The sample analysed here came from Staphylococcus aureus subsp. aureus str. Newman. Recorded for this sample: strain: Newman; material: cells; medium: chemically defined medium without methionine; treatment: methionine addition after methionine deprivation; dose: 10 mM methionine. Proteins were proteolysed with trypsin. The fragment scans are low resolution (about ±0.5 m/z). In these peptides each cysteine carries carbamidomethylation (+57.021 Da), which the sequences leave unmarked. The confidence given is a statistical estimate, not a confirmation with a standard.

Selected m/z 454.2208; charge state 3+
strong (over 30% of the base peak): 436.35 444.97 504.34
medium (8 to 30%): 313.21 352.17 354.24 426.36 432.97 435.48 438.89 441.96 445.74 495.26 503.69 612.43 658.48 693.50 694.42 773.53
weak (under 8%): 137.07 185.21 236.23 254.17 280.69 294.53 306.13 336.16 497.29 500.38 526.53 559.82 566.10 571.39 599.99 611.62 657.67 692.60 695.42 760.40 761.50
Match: HSEPHDSATTIR[Label:13C(6)15N(4)] (almost certain, 99%)
Share of listed intensity explained: 23%
Backbone bonds with an ion: 7 of 11
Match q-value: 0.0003
Order not shown by the fragments: S2-E3, P4-H5, T9-I11
Annotated peaks: y(1) = 185.21, y(4) = 500.38, y(5) = 571.39, y(6) = 658.48, y(7) = 773.53, y(9)^2 = 504.34, y(11)^2 = 612.43, b(3) = 354.24, b(6)^2 = 352.17, b(3)-H2O = 336.16